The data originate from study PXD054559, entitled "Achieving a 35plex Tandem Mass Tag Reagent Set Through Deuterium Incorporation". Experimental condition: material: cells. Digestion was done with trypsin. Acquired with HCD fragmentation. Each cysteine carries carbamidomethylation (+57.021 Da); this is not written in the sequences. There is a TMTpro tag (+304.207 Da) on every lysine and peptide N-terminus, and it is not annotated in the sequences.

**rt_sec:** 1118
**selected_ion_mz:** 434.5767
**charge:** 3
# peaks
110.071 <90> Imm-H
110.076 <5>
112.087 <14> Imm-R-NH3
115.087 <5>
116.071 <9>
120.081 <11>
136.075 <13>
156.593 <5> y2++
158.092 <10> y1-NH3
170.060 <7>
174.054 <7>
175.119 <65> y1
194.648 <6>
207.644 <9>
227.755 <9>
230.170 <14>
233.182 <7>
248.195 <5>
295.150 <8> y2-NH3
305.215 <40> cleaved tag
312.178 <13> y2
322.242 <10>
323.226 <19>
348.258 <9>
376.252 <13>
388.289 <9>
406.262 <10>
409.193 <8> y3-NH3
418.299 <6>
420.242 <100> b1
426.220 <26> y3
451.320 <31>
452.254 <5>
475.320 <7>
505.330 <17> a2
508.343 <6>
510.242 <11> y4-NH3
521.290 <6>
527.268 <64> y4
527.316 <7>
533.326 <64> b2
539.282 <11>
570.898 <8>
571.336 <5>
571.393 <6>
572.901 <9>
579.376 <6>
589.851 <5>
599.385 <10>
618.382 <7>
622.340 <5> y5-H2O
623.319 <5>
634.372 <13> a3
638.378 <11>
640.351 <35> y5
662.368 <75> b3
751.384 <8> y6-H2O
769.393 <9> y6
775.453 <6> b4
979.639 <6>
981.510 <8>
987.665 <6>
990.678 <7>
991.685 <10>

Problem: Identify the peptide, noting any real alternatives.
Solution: DLELTNHR
P(correct): 99%

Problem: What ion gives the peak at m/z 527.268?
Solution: At m/z 527.268: y4, corresponding to the last 4 residues (TNHR), charge 1+.

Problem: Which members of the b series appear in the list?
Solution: b1, b2, b3 and b4.

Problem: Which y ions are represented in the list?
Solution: y1, y2, y3, y4, y5 and y6.